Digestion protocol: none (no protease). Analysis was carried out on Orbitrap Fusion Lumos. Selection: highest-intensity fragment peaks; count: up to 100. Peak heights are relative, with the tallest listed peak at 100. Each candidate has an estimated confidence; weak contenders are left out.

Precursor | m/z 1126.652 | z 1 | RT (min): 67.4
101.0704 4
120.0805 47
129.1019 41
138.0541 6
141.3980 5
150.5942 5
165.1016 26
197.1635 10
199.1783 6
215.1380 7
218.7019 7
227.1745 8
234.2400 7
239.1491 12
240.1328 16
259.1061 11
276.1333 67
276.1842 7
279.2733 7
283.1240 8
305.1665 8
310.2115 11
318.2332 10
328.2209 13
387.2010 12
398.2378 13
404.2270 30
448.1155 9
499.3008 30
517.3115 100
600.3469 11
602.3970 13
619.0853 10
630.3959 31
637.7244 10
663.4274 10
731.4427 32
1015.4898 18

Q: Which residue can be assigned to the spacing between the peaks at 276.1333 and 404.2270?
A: Spacing 128.0937 -> lysine (K), residue mass 128.0950.

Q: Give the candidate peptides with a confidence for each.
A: FQKILTLTY
Certainty: 0.99

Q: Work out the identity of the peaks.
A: 101.0704 [imm Q] | 120.0805 [imm F] | 199.1783 [int(IL-CO)] | 215.1380 [int(LT)] | 227.1745 [int(IL)] | 276.1333 [b2] | 310.2115 [int(ILT-H2O)] | 328.2209 [int(ILT)] | 404.2270 [b3] | 499.3008 [b4-H2O] | 517.3115 [b4] | 602.3970 [a5] | 630.3959 [b5] | 731.4427 [b6]

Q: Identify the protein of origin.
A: Signal recognition particle receptor subunit alpha (SRPRA, P08240, Homo sapiens), residues 70 to 78.

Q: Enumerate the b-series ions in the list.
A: b2, b3, b4, b5 and b6.